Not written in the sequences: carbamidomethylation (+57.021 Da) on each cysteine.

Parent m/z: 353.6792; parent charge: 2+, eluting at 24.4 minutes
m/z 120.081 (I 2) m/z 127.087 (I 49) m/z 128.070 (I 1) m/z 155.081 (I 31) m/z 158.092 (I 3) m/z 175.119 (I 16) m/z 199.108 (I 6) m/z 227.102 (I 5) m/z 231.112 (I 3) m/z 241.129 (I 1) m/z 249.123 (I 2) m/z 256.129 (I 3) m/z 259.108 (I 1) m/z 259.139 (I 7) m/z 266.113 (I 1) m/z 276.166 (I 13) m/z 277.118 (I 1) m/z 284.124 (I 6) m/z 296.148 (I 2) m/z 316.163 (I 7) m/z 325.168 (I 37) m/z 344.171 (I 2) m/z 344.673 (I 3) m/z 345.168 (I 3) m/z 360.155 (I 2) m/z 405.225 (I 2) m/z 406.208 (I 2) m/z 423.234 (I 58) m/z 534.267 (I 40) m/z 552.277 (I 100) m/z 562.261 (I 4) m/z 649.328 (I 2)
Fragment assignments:
  175.119 y1
  276.166 y2
  423.234 y3
  552.277 y4
  649.328 y5
  325.168 y5^2+
  155.081 b2
  284.124 b3
  158.092 y1-NH3
  259.139 y2-NH3
  405.225 y3-H2O
  406.208 y3-NH3
  534.267 y4-H2O
  316.163 y5-H2O^2+
  266.113 b3-H2O
  127.087 a2
  256.129 a3
  344.673 prec-H2O^2+
  345.168 prec-NH3^2+
  199.108 int PE-CO
  227.102 int PE
  231.112 int FT-H2O
  249.123 int FT
  259.108 int EF-H2O
  277.118 int EF
  120.081 imm F
Putative peptide: GPEFTR, 0.99
Precursor error: -1.0 ppm | Intensity explained: 97% | Cleavages seen: 5 of 5 | Taxon: Homo sapiens

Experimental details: The sample was prepared from Homo sapiens. Digest: trypsin. MS/MS fragmentation: HCD.